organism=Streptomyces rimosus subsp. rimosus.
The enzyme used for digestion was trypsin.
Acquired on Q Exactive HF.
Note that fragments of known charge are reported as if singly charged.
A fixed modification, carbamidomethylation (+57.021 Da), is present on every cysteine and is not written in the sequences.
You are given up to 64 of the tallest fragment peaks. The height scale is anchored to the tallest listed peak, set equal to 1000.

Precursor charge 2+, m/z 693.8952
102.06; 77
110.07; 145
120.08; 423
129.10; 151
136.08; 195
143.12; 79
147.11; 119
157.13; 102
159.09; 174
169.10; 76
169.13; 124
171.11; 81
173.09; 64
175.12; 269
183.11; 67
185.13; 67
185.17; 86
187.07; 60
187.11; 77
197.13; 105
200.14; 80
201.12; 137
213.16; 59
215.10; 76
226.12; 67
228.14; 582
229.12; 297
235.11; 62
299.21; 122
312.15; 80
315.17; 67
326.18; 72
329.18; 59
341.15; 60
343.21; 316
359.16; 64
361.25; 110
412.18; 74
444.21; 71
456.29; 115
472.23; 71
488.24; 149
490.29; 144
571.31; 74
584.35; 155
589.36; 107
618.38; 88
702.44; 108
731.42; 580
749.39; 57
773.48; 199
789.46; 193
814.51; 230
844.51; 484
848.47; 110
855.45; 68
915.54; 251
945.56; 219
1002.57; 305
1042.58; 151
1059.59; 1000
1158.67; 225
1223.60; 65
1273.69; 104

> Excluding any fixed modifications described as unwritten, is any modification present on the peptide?
No, there is none to report.

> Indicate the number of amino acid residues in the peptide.
Residues: 13.

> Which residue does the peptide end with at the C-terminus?
Arginine (R)

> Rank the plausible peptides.
IDVGSAIFQIPAR
Estimated confidence: 90%

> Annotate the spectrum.
y10: 1059.59
y6: 731.42
y7: 844.51
imm(F): 120.08
y3: 343.21
y9: 1002.57
b2: 229.12
y1: 175.12
y8: 915.54
y11: 1158.67
y5: 584.35
y10-NH3: 1042.58
a2: 201.12
y4: 456.29
y12: 1273.69
internal AI-CO: 157.13
internal DV-CO: 187.11
internal PA: 169.10
internal DV: 215.10
y3-NH3: 326.18
internal VGSA: 315.17
internal AI: 185.13
internal DVGS: 359.16
internal GSAI: 329.18

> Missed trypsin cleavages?
Count: 0.

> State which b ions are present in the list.
b2.